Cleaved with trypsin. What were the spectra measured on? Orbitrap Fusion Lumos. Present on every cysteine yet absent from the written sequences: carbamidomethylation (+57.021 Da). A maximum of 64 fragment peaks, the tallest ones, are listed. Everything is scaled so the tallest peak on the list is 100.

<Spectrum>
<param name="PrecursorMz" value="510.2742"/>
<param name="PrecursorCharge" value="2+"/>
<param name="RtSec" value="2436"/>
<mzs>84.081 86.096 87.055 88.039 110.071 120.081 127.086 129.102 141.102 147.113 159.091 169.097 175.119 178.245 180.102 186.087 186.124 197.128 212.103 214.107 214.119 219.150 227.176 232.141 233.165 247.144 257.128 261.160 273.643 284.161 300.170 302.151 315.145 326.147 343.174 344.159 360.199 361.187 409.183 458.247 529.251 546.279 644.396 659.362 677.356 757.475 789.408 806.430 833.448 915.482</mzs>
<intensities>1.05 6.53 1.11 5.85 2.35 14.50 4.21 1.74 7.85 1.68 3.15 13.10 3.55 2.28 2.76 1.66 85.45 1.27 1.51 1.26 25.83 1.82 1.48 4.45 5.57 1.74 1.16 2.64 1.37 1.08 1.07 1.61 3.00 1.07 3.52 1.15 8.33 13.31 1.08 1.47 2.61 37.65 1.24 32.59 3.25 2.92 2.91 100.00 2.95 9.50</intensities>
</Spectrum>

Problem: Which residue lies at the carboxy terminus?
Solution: Residue: arginine (R).

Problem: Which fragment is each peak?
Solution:
ion	m/z
y1	175.12
y2	232.14
y3	360.20
y4	546.28
y4^2	273.64
y5	659.36
y6	806.43
b2	214.12
b3	361.19
y4-17	529.25
y6-17	789.41
b3-18	343.17
b3-17	344.16
a1	87.06
a2	186.12
int(QG)	186.09
int(VF-28)	219.15
int(FL-28)	233.17
int(VF)	247.14
int(FL)	261.16
int(LW)	300.17
int(WQ)	315.15
L/I immonium	86.10
F immonium	120.08
W immonium	159.09

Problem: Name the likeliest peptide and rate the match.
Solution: NVFLWQGR
Match probability: 0.99